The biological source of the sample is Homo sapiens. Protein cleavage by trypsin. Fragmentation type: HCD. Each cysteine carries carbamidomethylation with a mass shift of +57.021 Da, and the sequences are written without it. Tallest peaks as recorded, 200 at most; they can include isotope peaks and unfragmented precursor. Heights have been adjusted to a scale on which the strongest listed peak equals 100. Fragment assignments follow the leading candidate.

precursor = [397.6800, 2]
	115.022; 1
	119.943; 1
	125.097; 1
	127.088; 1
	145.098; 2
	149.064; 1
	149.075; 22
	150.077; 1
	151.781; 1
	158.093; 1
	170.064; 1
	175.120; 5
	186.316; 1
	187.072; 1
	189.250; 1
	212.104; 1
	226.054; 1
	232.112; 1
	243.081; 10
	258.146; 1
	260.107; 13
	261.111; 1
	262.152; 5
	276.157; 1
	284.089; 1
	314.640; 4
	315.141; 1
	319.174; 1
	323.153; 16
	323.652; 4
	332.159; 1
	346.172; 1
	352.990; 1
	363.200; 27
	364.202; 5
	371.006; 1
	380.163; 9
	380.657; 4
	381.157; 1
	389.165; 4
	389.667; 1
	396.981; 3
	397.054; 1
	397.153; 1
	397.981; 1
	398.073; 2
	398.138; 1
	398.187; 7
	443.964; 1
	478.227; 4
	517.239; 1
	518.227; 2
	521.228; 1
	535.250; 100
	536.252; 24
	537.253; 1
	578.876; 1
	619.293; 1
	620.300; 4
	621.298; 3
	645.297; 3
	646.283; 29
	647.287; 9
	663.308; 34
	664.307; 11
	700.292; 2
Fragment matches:
ion	m/z
y1	175.120
y2	262.152
y3	363.200
y4	478.227
y5	535.250
y6	663.308
y6^2+	332.159
b2	260.107
y1-17	158.093
y3-17	346.172
y5-18	517.239
y5-17	518.227
y6-18	645.297
y6-17	646.283
y6-18^2+	323.153
b2-17	243.081
a2	232.112
prec-17^2+	389.165
b2 isotope	261.111
y6-18^2+ isotope	323.652
y3 isotope	364.202
prec-17^2+ isotope	389.667
y5 isotope	536.252
y5 2nd isotope	537.253
y6-17 isotope	647.287
y6 isotope	664.307
Possible sequences: {"MQGDTSR": "firm"}
Elemental formula: C29H51N11O13S
Share of listed intensity explained: 79%
Protein match: Myosin light chain kinase 2, skeletal/cardiac muscle (MYLK2, Q9H1R3)
Residues: 220-226
Order not fixed by the main ion series: none